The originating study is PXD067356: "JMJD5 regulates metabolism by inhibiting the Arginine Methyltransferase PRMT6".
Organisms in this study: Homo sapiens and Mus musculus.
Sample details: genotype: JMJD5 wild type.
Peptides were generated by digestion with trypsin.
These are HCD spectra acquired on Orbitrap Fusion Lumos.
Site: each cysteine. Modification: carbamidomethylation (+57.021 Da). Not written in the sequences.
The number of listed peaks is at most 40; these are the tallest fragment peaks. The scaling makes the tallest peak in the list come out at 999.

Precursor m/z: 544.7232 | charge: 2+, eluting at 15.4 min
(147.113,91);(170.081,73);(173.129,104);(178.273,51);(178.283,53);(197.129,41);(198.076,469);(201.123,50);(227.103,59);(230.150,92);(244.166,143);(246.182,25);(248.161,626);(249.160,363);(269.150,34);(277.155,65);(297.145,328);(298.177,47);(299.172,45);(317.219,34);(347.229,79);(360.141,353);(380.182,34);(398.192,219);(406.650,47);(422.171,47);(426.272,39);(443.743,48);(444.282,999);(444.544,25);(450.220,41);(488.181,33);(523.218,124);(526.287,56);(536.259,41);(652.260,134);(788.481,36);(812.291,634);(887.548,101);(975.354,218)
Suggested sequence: LYCETCDK
Confidence: 99%
Modifications: only the fixed ones; Theoretical neutral mass: 1087.4314 Da; Precursor error: +0.4 ppm; Intensity explained: 29%; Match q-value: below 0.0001; Stretches of unproven order: C6-D7
Matched peaks:
147.113 y1
422.171 y3
523.218 y4
652.260 y5
812.291 y6
406.650 y6++
975.354 y7
488.181 y7++
277.155 b2
249.160 a2